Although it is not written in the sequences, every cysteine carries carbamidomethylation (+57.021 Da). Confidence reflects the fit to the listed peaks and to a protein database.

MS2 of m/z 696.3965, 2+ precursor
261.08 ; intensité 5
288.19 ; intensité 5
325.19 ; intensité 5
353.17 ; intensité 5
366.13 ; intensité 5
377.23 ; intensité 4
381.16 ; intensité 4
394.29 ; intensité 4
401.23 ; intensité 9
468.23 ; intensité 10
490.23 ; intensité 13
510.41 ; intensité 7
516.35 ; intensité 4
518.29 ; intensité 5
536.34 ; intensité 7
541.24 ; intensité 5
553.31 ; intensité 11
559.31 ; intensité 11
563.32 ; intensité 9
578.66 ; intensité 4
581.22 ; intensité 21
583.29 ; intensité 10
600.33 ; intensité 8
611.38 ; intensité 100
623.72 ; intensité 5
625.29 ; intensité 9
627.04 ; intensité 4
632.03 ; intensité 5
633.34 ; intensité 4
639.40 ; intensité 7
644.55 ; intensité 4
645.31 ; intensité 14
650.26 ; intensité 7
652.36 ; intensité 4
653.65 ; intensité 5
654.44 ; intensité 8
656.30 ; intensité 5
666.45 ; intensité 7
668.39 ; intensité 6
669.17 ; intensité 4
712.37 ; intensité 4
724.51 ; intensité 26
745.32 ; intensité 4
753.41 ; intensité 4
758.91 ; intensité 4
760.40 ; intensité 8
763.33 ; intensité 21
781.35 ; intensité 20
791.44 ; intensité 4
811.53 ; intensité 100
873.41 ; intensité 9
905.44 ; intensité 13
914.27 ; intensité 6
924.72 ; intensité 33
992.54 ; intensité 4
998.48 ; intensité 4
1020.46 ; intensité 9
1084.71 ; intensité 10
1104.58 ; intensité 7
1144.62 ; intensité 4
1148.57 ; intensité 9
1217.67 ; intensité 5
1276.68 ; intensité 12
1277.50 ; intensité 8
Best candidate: SGYCLSLPILIR (prob. 0.99)
Monoisotopic mass: 1390.7643 Da
Mass error: +10.2 ppm
Share of listed intensity explained: 58%
Bond coverage: 8 of 11
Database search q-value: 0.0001
Measured neutral mass: 1390.778 Da
Marked peaks: 288.19 -> y2; 401.23 -> y3; 468.23 -> b4; 553.31 -> a5; 563.32 -> b5-H2O; 581.22 -> b5; 611.38 -> y5; 650.26 -> b6-H2O; 668.39 -> b6; 724.51 -> y6; 753.41 -> a7; 763.33 -> b7-H2O; 781.35 -> b7; 811.53 -> y7; 924.72 -> y8; 1084.71 -> y9; 1104.58 -> b10; 1217.67 -> b11

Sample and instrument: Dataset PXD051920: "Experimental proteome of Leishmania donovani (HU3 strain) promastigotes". Organism: Leishmania donovani. Recorded for this sample: strain: HU3; material: promastigote cells; time: mid-logarithmic growth phase; medium: RPMI with 10% fetal bovine serum and hemin. Digested with trypsin. Acquired on LTQ Orbitrap Velos. Expect fragment mass errors of up to 0.5 m/z.